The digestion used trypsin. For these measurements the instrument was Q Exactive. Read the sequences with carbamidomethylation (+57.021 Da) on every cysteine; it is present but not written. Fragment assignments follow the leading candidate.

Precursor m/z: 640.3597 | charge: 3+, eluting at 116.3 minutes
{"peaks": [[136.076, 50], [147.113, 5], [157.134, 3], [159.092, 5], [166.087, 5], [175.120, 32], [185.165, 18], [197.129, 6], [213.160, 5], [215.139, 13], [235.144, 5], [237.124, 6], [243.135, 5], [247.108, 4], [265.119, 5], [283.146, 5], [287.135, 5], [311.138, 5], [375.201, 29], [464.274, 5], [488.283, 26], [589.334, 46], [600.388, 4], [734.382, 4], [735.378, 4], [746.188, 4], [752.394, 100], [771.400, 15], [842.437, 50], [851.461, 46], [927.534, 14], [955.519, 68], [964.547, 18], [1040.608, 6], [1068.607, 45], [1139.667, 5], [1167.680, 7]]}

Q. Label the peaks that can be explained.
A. 175.120 is y1 +R | 375.201 is y3 +AE | 488.283 is y4 +L | 589.334 is y5 +T | 752.394 is y6 +Y | 851.461 is y7 +V | 964.547 is y8 +L | 771.400 is b7 | 842.437 is b8 +A | 955.519 is b9 +I | 1068.607 is b10 +L | 1167.680 is b11 +V | 287.135 is y2-NH3 | 734.382 is y6-H2O | 1040.608 is a10 | 185.165 is int(LV-CO) | 197.129 is int(TL-H2O) | 213.160 is int(LV) | 215.139 is int(TL) | 237.124 is int(YT-CO) | 247.108 is int(YT-H2O) | 265.119 is int(YT) | 136.076 is immonium Y

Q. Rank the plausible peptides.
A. ASIDRLDAILVYTLAER (prob. 99%)

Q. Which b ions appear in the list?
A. b7, b8, b9, b10 and b11.